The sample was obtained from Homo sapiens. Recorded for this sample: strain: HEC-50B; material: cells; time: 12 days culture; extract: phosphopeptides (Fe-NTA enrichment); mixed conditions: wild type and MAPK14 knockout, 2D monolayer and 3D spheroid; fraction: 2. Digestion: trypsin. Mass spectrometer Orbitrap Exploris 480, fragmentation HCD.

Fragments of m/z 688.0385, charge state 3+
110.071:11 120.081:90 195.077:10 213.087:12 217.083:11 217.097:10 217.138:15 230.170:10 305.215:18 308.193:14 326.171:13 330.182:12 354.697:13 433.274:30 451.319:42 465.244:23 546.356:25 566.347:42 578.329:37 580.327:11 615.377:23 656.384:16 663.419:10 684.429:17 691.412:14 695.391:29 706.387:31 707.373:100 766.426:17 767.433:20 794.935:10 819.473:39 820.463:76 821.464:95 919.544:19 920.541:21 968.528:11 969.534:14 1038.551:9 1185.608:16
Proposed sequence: [+304.2071]-C[+57.0215]LELFSELAEDK[+304.2071] (near certain, 99%)
Modifications: a TMTpro tag on the N-terminus, carbamidomethylation on C1 and a TMTpro tag on K12; Chemical formula: C79[13C]14H150N16[15N]4O29S; Error: -0.6 ppm; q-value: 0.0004; Protein's organism: Homo sapiens; Order not shown by the fragments: F5-L8
Peaks accounted for:
- 120.081: F immonium
- 217.083: internal SE
- 305.215: whole tag
- 451.319: y1
- 465.244: b1
- 566.347: y2
- 578.329: b2
- 695.391: y3
- 707.373: b3
- 766.426: y4
- 820.463: b4